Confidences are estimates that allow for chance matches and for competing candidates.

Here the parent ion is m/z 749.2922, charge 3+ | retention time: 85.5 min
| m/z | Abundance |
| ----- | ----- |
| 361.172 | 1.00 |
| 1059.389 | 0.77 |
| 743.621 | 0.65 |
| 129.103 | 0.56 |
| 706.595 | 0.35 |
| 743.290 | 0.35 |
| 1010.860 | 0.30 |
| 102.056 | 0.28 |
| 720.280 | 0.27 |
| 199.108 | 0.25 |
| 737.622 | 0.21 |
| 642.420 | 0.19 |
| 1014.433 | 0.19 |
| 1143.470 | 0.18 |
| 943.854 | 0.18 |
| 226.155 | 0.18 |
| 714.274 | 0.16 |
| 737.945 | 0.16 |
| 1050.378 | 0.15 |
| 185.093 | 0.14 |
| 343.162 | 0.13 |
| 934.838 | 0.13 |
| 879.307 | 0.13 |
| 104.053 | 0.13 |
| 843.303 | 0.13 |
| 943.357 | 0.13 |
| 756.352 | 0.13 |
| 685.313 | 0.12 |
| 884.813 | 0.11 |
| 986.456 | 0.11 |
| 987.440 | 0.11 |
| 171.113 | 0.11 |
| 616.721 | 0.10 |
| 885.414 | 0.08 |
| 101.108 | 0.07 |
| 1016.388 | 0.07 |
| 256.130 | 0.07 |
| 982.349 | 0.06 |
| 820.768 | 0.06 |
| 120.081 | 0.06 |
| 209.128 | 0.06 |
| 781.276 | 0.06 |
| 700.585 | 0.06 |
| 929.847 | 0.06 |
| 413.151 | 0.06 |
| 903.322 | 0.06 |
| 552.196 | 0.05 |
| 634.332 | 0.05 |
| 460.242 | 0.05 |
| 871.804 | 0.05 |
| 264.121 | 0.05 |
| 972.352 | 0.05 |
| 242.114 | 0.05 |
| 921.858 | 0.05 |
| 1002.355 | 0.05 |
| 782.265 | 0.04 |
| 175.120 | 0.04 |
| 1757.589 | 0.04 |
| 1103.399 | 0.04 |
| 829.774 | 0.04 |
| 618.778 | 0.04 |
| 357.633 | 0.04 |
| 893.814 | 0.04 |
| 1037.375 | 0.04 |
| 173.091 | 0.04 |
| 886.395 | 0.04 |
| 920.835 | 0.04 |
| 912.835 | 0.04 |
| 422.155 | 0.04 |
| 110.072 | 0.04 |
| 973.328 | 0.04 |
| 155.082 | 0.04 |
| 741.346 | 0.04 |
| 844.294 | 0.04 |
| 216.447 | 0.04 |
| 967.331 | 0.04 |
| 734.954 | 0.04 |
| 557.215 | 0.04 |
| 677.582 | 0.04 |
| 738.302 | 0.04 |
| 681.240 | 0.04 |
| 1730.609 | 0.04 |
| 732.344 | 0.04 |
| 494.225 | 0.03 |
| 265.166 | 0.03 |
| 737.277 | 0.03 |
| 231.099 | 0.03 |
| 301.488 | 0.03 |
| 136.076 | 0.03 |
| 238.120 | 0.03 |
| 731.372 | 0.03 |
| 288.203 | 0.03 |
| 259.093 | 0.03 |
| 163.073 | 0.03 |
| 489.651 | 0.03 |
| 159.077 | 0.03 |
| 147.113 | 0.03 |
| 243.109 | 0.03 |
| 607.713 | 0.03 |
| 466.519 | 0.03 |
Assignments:
y2 +GS 163.073
y3 +T 264.121
y4 +P 361.172
y5 +V 460.242
y7 +D[Cation:Ca]T 714.274
y8 +E 843.303
y9 +E 972.352
y10 +M 1103.399
y20(3+) 706.595
b2 +KP 226.155
b7 685.313
b7(2+) 343.162
b8 +A 756.352
b10 +EE 1014.433
b11 +E 1143.470
b16(2+) 893.814
b17(2+) +V 943.357
b2-NH3 209.128
b3-H2O 265.166
b16-H2O(2+) 884.813
b17-NH3(2+) 934.838
a1 101.108
precursor-H2O(3+) 743.290
precursor-NH3(3+) 743.621
int PTG-H2O 238.120
int PGS 242.114
int PTG 256.130
imm(E) 102.056
imm(M) 104.053
b17(2+) M+1 943.854
Best candidate: KPGSAEDAEEEMEEDTVPTGS with a calcium ion in place of two protons (+37.947 Da) (unlocalised), probability 90%

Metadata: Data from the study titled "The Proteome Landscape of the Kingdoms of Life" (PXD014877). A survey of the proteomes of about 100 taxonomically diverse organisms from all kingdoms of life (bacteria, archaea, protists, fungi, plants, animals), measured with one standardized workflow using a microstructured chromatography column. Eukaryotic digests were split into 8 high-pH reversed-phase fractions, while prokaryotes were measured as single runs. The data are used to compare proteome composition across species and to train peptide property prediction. Experimental condition: organism: Gallus gallus; fraction: high-pH fraction 7. Proteolysis: trypsin. Instrument and fragmentation method: Q Exactive, HCD.